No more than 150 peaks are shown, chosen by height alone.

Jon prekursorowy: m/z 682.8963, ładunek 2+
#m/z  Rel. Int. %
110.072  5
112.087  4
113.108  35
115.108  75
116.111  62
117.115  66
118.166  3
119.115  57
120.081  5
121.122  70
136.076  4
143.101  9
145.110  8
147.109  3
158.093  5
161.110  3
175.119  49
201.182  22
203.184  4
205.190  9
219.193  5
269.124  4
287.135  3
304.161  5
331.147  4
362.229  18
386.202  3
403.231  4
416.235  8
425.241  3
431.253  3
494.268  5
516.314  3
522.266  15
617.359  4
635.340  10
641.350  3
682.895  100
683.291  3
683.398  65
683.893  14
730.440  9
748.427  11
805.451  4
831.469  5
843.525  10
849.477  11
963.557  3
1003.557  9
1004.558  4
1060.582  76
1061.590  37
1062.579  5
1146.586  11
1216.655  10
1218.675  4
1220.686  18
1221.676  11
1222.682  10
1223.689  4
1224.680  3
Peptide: [iTRAQ8plex]-GC[Carbamidomethyl]ILTLVER
Assignment confidence: almost certain
Modifications: an iTRAQ 8-plex tag on the N-terminus and carbamidomethylation on C2; Elemental formula: C52[13C]7H105N16[15N]O17S; Precursor mass error: -1.4 ppm; Explained intensity: 71%; Bond coverage: 8 of 8; Order not fixed by the main ion series: none
Assigned peaks: y1 at 175.119, y2 at 304.161, y3 at 403.231, y4 at 516.314, y5 at 617.359, y6 at 730.440, y7 at 843.525, y8 at 1003.557, b1 at 362.229, b2 at 522.266, b3 at 635.340, b4 at 748.427, b5 at 849.477, y1-NH3 at 158.093, y2-NH3 at 287.135, y3-NH3 at 386.202, b5-H2O at 831.469, a2 at 494.268, precursor++ at 682.895, immonium R-NH3 at 112.087, tag reporter at 113.108, tag reporter at 115.108, tag reporter at 116.111, tag reporter at 117.115, tag reporter at 119.115, tag reporter at 121.122, precursor++ M+1 at 683.398, precursor++ M+2 at 683.893, y8 M+1 at 1004.558

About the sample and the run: Cleavage enzyme: trypsin. Note that the instrument was Q Exactive.